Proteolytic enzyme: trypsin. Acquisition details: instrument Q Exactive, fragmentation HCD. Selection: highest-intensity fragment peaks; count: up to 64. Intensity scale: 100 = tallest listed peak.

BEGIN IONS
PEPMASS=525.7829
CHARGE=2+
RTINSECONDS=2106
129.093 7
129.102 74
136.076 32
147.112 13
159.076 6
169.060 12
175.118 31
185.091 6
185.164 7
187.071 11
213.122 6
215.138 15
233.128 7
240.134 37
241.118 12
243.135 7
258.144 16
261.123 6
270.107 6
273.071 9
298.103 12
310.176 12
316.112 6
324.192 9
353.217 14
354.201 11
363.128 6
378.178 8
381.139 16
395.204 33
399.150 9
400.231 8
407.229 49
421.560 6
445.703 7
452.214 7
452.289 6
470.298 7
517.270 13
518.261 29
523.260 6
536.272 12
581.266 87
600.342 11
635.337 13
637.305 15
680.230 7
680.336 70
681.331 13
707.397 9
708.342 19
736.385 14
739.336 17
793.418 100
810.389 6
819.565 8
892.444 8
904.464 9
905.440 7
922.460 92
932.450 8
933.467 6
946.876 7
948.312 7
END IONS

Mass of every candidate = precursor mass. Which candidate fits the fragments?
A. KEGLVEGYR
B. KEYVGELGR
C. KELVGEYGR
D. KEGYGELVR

Choice C (KELVGEYGR). Count of matched b and y ions: 6 for A, 4 for B, 8 for C and 5 for D.

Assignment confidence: almost certain
Fragment annotation:
136.076: immonium Y
159.076: int. GE-CO
169.060: int. GE-H2O
175.118: y1
187.071: int. GE
215.138: int. EL-CO
240.134: b2-H2O
241.118: b2-NH3
243.135: int. EL
258.144: b2
353.217: b3-H2O
354.201: b3-NH3
378.178: y3-NH3
395.204: y3
452.289: b4-H2O
470.298: b4
517.270: precursor-NH3^2
581.266: y5
680.336: y6
793.418: y7
905.440: y8-NH3
922.460: y8